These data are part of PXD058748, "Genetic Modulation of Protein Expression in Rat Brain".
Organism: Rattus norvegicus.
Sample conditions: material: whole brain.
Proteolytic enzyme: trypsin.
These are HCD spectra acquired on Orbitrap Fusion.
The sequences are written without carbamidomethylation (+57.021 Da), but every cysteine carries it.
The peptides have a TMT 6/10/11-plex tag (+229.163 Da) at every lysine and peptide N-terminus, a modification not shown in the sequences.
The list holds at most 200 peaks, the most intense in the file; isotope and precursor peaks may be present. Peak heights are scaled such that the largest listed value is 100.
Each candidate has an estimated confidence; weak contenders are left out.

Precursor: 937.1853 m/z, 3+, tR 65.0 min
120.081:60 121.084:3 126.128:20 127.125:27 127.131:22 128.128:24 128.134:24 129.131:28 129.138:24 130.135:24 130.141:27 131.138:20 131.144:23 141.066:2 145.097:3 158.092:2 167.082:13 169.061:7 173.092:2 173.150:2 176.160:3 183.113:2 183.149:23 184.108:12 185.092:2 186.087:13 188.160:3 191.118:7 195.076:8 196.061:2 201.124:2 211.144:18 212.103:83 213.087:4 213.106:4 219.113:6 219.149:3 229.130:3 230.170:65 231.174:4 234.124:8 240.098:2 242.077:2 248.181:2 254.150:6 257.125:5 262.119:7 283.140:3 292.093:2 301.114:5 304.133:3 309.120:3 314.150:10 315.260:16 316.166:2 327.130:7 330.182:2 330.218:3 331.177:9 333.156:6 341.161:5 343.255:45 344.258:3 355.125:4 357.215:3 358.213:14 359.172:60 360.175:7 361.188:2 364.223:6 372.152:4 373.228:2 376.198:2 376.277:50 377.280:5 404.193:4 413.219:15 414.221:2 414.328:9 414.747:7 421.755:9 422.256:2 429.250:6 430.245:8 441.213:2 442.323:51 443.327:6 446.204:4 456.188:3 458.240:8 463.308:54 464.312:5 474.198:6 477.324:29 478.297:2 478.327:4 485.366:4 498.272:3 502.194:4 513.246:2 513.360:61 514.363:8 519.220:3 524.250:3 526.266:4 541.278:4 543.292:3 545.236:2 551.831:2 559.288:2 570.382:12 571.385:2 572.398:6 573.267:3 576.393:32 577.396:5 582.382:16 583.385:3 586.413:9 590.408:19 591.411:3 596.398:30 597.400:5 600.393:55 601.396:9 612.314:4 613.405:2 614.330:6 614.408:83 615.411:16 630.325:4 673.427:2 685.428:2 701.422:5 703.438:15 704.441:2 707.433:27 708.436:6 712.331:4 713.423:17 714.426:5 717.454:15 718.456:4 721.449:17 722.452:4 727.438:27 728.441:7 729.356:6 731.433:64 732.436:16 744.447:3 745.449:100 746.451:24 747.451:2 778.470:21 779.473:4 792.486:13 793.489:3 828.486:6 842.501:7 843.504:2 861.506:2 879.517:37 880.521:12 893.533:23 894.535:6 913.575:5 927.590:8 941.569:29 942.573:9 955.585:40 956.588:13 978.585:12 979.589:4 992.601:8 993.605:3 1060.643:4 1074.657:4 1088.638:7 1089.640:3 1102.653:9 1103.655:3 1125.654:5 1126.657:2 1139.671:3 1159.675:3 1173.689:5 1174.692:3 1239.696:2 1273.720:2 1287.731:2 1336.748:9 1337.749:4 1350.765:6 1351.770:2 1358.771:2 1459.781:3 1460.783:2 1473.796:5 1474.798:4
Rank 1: LVATMPLFANADPNFVTAMLSK, 99%
Molecular formula: C123[13C]8H211N27[15N]2O34S2
Error: +0.6 ppm
Matched intensity: 72%
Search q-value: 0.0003
From protein: Potassium/sodium hyperpolarization-activated cyclic nucleotide-gated channel 1 (Hcn1, Q9JKB0)
Position in protein: 458-479
Precursor neutral mass: 2808.534 Da
Ion assignments: 120.081 [F immonium], 121.084 [F immonium iso1], 126.128 [reporter], 127.125 [reporter], 127.131 [reporter], 128.128 [reporter], 128.134 [reporter], 129.131 [reporter], 129.138 [reporter], 130.135 [reporter], 130.141 [reporter], 131.138 [reporter], 131.144 [reporter], 145.097 [internal AT-CO], 158.092 [internal AN-CO], 173.092 [internal AT], 183.113 [internal VT-H2O], 183.149 [internal PL-CO], 184.108 [internal PN-CO], 185.092 [internal DP-CO], 186.087 [internal AN], 191.118 [internal FA-CO], 201.124 [internal VT], 211.144 [internal PL], 212.103 [internal PN], 213.087 [internal DP], 213.106 [internal PN iso1], 219.113 [internal FA], 230.170 [tag ion], 231.174 [tag ion iso1], 234.124 [internal NF-CO], 257.125 [internal ANA], 262.119 [internal NF], 301.114 [internal NAD], 304.133 [internal ATM], 315.260 [a1], 316.166 [internal AML], 327.130 [internal DPN], 333.156 [internal FAN], 343.255 [b1], 344.258 [b1 iso1], 358.213 [internal PLF], 359.172 [internal PNF], 360.175 [internal PNF iso1], 361.188 [internal NFV], 372.152 [internal ANAD], 376.277 [y1], 377.280 [y1 iso1], 404.193 [internal FANA], 414.328 [a2], 429.250 [internal PLFA], 442.323 [b2], 443.327 [b2 iso1], 458.240 [internal PNFV], 463.308 [y2], 464.312 [y2 iso1], 474.198 [internal DPNF], 485.366 [a3], 513.360 [b3], 514.363 [b3 iso1], 543.292 [internal PLFAN], 559.288 [internal PNFVT], 576.393 [y3], 577.396 [y3 iso1], 586.413 [a4], 596.398 [b4-H2O], 597.400 [b4-H2O iso1], 614.330 [internal PLFANA], 614.408 [b4], 615.411 [b4 iso1], 630.325 [internal PNFVTA], 707.433 [y4], 708.436 [y4 iso1], 717.454 [a5], 718.456 [a5 iso1], 727.438 [b5-H2O], 728.441 [b5-H2O iso1], 745.449 [b5], 746.451 [b5 iso1], 747.451 [b5 iso2], 778.470 [y5], 779.473 [y5 iso1], 842.501 [b6], 843.504 [b6 iso1], 861.506 [y6-H2O], 879.517 [y6], 880.521 [y6 iso1], 927.590 [a7], 955.585 [b7], 956.588 [b7 iso1], 978.585 [y7], 979.589 [y7 iso1], 1074.657 [a8], 1102.653 [b8], 1103.655 [b8 iso1], 1125.654 [y8], 1126.657 [y8 iso1], 1173.689 [b9], 1174.692 [b9 iso1], 1239.696 [y9], 1287.731 [b10], 1336.748 [y10], 1337.749 [y10 iso1], 1358.771 [b11], 1473.796 [b12], 1474.798 [b12 iso1]